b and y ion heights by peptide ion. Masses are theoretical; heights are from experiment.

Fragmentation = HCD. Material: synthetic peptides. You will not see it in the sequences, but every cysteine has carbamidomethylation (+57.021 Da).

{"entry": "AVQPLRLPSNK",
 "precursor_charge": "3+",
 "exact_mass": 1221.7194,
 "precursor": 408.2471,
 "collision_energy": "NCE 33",
 "peak_mz": [147.113, 171.113, 223.124, 261.156, 299.171, 333.208, 348.188, 357.716, 414.259, 445.241, 462.785, 526.814, 558.325, 665.409, 714.426, 827.510, 924.562],
 "int": [38.2, 47.2, 2.2, 21.4, 5.6, 1.1, 12.4, 6.7, 5.6, 52.8, 100.0, 2.2, 6.7, 3.4, 7.9, 14.6, 16.9],
 "ion": ["y1", "b2", "y4++", "y2", "b3", "b6++", "y3", "y6++", "y7++", "y4", "y8++", "y9++", "y5", "b6", "y6", "y7", "y8"]}

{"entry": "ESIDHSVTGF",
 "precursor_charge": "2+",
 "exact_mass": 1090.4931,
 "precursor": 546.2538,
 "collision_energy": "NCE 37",
 "peak_mz": [166.086, 217.082, 223.108, 324.155, 435.204, 582.252, 647.315, 669.284, 762.342, 768.352, 869.400, 926.421],
 "int": [100.0, 4.0, 55.0, 7.0, 3.0, 11.0, 1.0, 18.0, 1.0, 4.0, 2.0, 3.0],
 "ion": ["y1", "b2", "y2", "y3", "b8++", "b5", "y6", "b6", "y7", "b7", "b8", "b9"]}

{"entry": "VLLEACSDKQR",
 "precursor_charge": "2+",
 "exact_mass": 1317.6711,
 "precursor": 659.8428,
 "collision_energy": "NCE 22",
 "peak_mz": [175.119, 213.160, 303.178, 326.244, 431.272, 432.703, 455.286, 497.225, 526.324, 553.767, 610.309, 633.331, 793.362, 864.399, 888.413, 993.442, 1016.508, 1106.526],
 "int": [11.0, 33.0, 5.0, 11.0, 20.0, 5.0, 15.0, 19.0, 6.0, 100.0, 30.0, 11.0, 23.0, 39.0, 12.0, 36.0, 5.0, 26.0],
 "ion": ["y1", "b2", "y2", "b3", "y3", "y7++", "b4", "y8++", "b5", "y9++", "y10++", "y5", "y6", "y7", "b8", "y8", "b9", "y9"]}

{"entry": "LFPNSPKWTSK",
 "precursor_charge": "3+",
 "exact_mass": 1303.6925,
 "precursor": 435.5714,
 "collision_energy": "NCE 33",
 "peak_mz": [147.113, 234.145, 261.160, 335.193, 417.229, 474.251, 521.272, 522.777, 596.311, 649.367, 746.420, 833.452, 947.495],
 "int": [39.0, 21.0, 18.0, 15.0, 7.0, 14.0, 27.0, 100.0, 16.0, 9.0, 50.0, 43.0, 41.0],
 "ion": ["y1", "y2", "b2", "y3", "y7++", "y8++", "y4", "y9++", "y10++", "y5", "y6", "y7", "y8"]}

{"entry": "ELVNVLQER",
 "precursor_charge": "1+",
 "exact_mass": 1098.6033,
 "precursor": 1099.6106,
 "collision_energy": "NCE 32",
 "peak_mz": [175.119, 243.134, 304.162, 342.202, 432.220, 456.245, 545.304, 555.314, 644.373, 668.398, 758.416, 796.456, 970.568],
 "int": [100.0, 31.0, 15.0, 26.0, 20.0, 70.0, 19.0, 72.0, 19.0, 18.0, 12.0, 9.0, 42.0],
 "ion": ["y1", "b2", "y2", "b3", "y3", "b4", "y4", "b5", "y5", "b6", "y6", "b7", "y8"]}

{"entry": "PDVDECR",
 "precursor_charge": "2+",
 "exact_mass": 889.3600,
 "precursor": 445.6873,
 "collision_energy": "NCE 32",
 "peak_mz": [175.119, 213.087, 335.150, 427.182, 464.192, 579.219, 678.288, 793.315],
 "int": [12.0, 49.0, 17.0, 5.0, 33.0, 38.0, 64.0, 100.0],
 "ion": ["y1", "b2", "y2", "b4", "y3", "y4", "y5", "y6"]}

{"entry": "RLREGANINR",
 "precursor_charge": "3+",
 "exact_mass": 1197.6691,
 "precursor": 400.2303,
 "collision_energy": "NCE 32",
 "peak_mz": [175.119, 213.650, 270.192, 278.172, 289.162, 306.682, 342.201, 399.222, 402.246, 455.764, 465.249, 512.786, 516.289, 521.791, 587.326, 644.347, 773.390],
 "int": [70.8, 16.7, 8.3, 12.5, 29.2, 8.3, 4.2, 100.0, 37.5, 16.7, 8.3, 25.0, 37.5, 66.7, 8.3, 25.0, 8.3],
 "ion": ["y1", "b3++", "b2", "b4++", "y2", "b5++", "b6++", "b7++", "y3", "b8++", "y8++", "b9++", "y4", "y9++", "y5", "y6", "y7"]}

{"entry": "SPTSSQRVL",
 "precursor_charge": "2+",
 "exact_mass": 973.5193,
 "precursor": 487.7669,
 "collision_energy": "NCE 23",
 "peak_mz": [132.102, 185.092, 231.170, 286.140, 372.685, 373.172, 387.271, 395.725, 422.220, 444.251, 460.204, 515.330, 588.262, 602.362, 689.394, 744.363, 790.442, 843.432, 887.495],
 "int": [6.0, 40.0, 5.0, 15.0, 16.0, 12.0, 9.0, 28.0, 46.0, 100.0, 4.0, 20.0, 4.0, 54.0, 78.0, 8.0, 97.0, 7.0, 4.0],
 "ion": ["y1", "b2", "y2", "b3", "b7++", "b4", "y3", "y7++", "b8++", "y8++", "b5", "y4", "b6", "y5", "y6", "b7", "y7", "b8", "y8"]}